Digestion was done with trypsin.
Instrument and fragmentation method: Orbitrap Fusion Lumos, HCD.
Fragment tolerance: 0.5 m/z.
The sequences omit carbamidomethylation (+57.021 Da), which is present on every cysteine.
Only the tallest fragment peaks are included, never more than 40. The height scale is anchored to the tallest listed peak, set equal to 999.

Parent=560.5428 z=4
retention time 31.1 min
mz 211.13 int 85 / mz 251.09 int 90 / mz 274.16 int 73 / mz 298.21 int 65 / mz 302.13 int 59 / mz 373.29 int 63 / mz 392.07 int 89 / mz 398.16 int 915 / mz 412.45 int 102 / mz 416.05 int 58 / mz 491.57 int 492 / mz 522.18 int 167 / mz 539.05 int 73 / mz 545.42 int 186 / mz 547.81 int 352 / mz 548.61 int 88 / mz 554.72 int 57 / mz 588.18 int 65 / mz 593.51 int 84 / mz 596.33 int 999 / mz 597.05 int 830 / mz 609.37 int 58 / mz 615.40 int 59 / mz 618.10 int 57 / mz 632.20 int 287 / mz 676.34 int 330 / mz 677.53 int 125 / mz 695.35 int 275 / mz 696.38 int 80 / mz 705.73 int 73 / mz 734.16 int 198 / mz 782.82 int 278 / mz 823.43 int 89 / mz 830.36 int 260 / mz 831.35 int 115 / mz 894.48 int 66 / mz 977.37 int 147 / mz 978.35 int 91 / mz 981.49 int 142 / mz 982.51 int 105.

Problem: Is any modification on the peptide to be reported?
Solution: No, there is none to report.

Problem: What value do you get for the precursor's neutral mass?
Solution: The expression (m/z − 1.00728) × 4 evaluates to 2238.142 Da.

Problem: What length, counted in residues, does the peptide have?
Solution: The peptide is 20 residues long.

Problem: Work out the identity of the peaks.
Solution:
596.33,y(11) 2+
398.16,b(3)
491.57,y(9) 2+
547.81,y(10) 2+
676.34,b(5)
632.20,y(12) 2+
782.82,y(15) 2+
695.35,y(6)
830.36,b(7)
734.16,y(14) 2+
522.18,y(15) 3+
977.37,b(8)
981.49,y(9)
677.53,b(5) isotope
831.35,b(7) isotope
982.51,y(9) isotope
412.45,y(7) 2+
978.35,b(8) isotope
251.09,b(2)
823.43,y(7)
696.38,y(6) isotope
894.48,y(8)

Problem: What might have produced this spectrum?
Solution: {"LHFFMPGFAPLSAKGTQAYR": "almost certain, 99%"}

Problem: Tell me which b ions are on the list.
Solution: b2, b3, b5, b7 and b8.

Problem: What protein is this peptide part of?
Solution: Tubulin beta-2 chain (tbb-2, P52275), residues 263 to 282.

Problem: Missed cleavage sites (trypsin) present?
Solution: 1 skipped, after K14.